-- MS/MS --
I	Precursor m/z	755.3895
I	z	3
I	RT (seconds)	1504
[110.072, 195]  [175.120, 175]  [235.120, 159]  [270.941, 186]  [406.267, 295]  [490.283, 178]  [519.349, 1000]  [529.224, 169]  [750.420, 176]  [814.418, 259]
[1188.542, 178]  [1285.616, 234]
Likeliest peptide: [+304.2071]-TLPHEPPSEASPGQVEER (prob. 90%)
PTMs: a TMTpro tag on the N-terminus; Monoisotopic mass: 2263.1405 Da; Precursor error: +2.7 ppm; Matched intensity: 83%; Bonds covered: 6 of 17; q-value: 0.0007; Source protein: Erythrocyte membrane protein band 4.1 like 1 (Epb41l1, E9PV14); Residues: 1110-1127; Residues the ladder does not order: P3-P6, S8-S11, P12-E17
Annotation: imm. H = 110.072, y(1) = 175.120, int(PH) = 235.120, b(1) = 406.267, b(6)²⁺ = 490.283, b(2) = 519.349, y(7) = 814.418, y(11) = 1188.542, y(12) = 1285.616

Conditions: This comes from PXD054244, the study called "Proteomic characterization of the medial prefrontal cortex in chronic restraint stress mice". organism=Mus musculus. Experimental condition: material: medial prefrontal cortex. Cleaved with trypsin. Which instrument? Orbitrap Fusion Lumos.